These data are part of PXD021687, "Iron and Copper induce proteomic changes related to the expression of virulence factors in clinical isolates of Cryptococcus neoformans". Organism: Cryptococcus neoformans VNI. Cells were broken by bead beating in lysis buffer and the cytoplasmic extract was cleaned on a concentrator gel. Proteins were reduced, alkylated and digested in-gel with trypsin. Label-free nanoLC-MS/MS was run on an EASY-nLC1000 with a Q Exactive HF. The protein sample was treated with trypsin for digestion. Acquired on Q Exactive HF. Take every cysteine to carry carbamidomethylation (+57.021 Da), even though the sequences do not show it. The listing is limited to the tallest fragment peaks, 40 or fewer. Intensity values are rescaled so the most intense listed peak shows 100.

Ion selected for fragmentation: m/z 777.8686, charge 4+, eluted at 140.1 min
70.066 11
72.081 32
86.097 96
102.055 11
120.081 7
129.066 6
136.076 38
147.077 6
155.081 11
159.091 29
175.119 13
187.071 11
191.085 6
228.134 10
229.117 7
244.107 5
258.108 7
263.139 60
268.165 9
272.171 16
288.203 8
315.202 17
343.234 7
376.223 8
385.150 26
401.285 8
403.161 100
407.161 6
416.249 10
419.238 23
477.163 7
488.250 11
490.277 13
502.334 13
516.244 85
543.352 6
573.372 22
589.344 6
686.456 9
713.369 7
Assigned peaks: 175.119 = y1 +R; 288.203 = y2 +I; 401.285 = y3 +L; 502.334 = y4 +T; 573.372 = y5 +A; 686.456 = y6 +I; 258.108 = int(GEA); 70.066 = imm. P; 86.097 = imm. L/I; 102.055 = imm. E; 136.076 = imm. Y; 159.091 = imm. W
Plausible peptides:
- LTGGPANSGCLGYGEAGGMGEGWGDAIATLIR	60%
Measured neutral mass: 3107.445 Da